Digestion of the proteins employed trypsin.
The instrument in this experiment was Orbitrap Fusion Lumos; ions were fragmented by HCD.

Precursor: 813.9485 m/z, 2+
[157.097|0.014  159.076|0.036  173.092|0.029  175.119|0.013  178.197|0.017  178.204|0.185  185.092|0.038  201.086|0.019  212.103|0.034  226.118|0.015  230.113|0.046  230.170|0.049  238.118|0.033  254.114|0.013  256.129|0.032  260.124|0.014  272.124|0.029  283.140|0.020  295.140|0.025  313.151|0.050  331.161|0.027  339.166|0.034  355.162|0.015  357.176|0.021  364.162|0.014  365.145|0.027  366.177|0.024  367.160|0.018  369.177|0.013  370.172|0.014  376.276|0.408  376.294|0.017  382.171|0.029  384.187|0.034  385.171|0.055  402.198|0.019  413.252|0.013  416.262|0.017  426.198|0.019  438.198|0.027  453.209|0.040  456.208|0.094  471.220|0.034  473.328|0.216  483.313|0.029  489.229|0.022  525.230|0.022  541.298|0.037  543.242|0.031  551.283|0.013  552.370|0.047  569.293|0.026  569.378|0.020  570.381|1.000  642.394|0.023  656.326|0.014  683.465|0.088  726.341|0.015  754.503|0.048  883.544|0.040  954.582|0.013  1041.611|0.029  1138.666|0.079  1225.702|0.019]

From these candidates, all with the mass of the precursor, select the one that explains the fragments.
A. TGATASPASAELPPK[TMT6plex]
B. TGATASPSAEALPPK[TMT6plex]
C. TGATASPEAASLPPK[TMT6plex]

B, TGATASPSAEALPPK[TMT6plex].

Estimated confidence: 0.99
Ions assigned: 157.097 int. SP-CO, 159.076 b2, 173.092 int. AT, 185.092 int. SP, 201.086 int. AE, 212.103 b3-H2O, 230.113 b3, 230.170 whole tag, 238.118 int. ASP-H2O, 254.114 int. SPS-H2O, 256.129 int. ASP, 260.124 int. TAS, 272.124 int. SPS, 313.151 b4-H2O, 331.161 b4, 357.176 int. TASP, 376.276 y1, 384.187 b5-H2O, 385.171 int. PSAE, 402.198 b5, 456.208 int. PSAEA, 471.220 b6-H2O, 473.328 y2, 489.229 b6, 552.370 y3-H2O, 569.293 int. PSAEAL, 570.381 y3, 683.465 y4, 726.341 b9-H2O, 754.503 y5, 883.544 y6, 954.582 y7, 1041.611 y8, 1138.666 y9, 1225.702 y10